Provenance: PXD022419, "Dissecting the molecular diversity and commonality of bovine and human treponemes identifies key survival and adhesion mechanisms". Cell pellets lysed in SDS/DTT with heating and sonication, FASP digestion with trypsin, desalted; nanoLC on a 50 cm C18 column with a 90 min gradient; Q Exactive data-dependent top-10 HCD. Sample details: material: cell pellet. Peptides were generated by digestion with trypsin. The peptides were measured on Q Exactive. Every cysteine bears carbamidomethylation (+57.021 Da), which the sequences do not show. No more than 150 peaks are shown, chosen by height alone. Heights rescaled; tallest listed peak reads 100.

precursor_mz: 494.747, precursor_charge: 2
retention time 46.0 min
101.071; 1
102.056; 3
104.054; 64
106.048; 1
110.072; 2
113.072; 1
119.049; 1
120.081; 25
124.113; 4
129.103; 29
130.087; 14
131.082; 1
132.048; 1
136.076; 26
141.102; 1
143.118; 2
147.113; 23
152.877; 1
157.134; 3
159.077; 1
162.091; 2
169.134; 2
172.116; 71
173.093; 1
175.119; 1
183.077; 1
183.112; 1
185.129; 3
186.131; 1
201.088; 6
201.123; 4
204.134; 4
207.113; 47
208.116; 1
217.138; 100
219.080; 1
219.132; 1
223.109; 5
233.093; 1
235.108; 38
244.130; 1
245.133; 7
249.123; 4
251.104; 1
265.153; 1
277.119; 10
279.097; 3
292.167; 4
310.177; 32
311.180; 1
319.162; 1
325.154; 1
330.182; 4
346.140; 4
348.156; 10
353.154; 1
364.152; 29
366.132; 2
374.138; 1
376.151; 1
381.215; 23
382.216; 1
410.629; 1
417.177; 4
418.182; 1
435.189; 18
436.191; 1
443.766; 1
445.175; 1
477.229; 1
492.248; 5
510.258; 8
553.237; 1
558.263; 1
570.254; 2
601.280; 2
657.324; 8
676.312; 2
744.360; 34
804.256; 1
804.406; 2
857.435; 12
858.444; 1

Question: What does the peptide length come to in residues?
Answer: The peptide is 8 residues long.

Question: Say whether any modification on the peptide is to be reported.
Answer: Negative.

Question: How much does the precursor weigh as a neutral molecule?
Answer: In daltons, 987.479, from (m/z − 1.00728) × 2.

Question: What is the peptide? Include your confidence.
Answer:
- MLSFEAYK (prob. 99%)

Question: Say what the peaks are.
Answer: y1 (147.113), y2 (310.177), y3 (381.215), y4 (510.258), y5 (657.324), y6 (744.360), y7 (857.435), b2 (245.133), y1-H2O (129.103), y1-NH3 (130.087), y2-H2O (292.167), y4-H2O (492.248), a2 (217.138), int EA-CO (173.093), int EA-H2O (183.077), int LS-H2O (183.112), int EA (201.088), int LS (201.123), int SF-CO (207.113), int SF (235.108), int FE-CO (249.123), int FE (277.119), int SFE-H2O (346.140), int FEA (348.156), int SFE (364.152), int SFEA (435.189), E immonium (102.056), M immonium (104.054), F immonium (120.081), Y immonium (136.076), int SF-CO isotope (208.116), y2 isotope (311.180), y3 isotope (382.216), int SFEA isotope (436.191), y7 isotope (858.444)

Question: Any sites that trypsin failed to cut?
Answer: Zero.